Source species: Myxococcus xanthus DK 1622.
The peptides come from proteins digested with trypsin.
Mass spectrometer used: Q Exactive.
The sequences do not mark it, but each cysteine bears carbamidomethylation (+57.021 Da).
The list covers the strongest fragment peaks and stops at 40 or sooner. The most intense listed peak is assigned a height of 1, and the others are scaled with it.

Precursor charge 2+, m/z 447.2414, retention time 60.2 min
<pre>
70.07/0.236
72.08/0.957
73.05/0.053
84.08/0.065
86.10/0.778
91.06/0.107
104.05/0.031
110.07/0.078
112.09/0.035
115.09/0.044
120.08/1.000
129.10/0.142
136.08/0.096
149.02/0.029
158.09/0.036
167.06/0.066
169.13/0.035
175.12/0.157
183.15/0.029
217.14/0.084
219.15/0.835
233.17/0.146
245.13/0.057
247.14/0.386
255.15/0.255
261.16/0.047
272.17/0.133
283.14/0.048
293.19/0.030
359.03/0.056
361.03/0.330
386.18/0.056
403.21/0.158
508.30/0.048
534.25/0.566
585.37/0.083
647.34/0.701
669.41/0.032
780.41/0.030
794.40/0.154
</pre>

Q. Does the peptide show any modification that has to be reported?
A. None to report.

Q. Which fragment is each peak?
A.
175.12: y1+ +R
272.17: y2+ +P
403.21: y3+ +M
534.25: y4+ +M
647.34: y5+ +I
794.40: y6+ +F
247.14: b2+ +VF
158.09: y1-NH3+
255.15: y2-NH3+
386.18: y3-NH3+
219.15: a2+
217.14: IM-CO internal
233.17: FI-CO internal
245.13: IM internal
261.16: FI internal
70.07: P immonium
72.08: V immonium
86.10: L/I immonium
104.05: M immonium
112.09: R-NH3 immonium
120.08: F immonium

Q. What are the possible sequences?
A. VFIMMPR [0.99]

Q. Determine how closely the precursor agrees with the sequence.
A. By calculation the m/z is 447.2404, which means an error of +2.2 ppm.

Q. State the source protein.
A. AMP-binding protein (MXAN_0949, Q1DDR3), residues 96 to 102.